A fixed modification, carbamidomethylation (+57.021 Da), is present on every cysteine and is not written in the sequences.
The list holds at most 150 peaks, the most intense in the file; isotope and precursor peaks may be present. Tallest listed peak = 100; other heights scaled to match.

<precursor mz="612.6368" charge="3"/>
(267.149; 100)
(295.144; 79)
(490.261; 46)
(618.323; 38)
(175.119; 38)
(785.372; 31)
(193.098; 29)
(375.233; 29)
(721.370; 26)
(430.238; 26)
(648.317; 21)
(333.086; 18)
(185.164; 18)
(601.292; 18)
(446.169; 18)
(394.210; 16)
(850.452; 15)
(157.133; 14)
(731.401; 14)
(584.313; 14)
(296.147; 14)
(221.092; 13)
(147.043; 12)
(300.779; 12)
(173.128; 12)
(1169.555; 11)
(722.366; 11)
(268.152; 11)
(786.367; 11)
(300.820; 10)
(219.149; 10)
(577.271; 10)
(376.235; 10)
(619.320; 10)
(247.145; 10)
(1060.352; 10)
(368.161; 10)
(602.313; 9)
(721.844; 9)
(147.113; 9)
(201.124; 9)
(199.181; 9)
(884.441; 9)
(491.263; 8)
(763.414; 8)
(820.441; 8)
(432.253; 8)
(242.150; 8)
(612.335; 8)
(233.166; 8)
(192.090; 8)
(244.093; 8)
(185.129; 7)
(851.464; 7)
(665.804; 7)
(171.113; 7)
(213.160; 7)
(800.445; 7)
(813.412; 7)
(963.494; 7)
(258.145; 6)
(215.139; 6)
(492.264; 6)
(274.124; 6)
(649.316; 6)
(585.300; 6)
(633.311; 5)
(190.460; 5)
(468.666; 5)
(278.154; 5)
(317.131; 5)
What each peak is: 267.149: a2 | 295.144: b2 | 490.261: y9-H2O 2+ | 175.119: y1 | 785.372: y7 | 721.370: y7-CH4SO | 430.238: y4 | 648.317: y6 | 333.086: internal CGD | 185.164: internal VL-CO | 446.169: internal LCGD | 394.210: b3 | 584.313: y6-CH4SO | 296.147: b2 M+1 | 1169.555: y11 | 268.152: a2 M+1 | 219.149: internal FV-CO | 577.271: y5 | 247.145: internal FV | 721.844: y13 2+ | 884.441: y8 | 820.441: y8-CH4SO | 213.160: internal VL | 649.316: y6 M+1 | 585.300: y11 2+
Suggested sequence: FFVLCGDLVHAM(ox)PGTR
Confidence in the match: 99%
Monoisotopic mass: 1834.8858 Da; Error: +1.5 ppm; Intensity explained: 54%; Bond coverage: 9 of 15; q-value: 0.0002; From protein: Serine/threonine-protein phosphatase CPPED1 (Cpped1, Q66H71)

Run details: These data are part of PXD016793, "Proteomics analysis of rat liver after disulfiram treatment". The biological source of the sample is Rattus norvegicus. Sample conditions: strain: Sprague-Dawley; material: liver; treatment: none (standard diet alone); dose: 0 mg/kg body weight; medium: standard diet; time: 12 weeks. Proteins were subjected to digestion with trypsin. Which instrument and fragmentation? Q Exactive and HCD.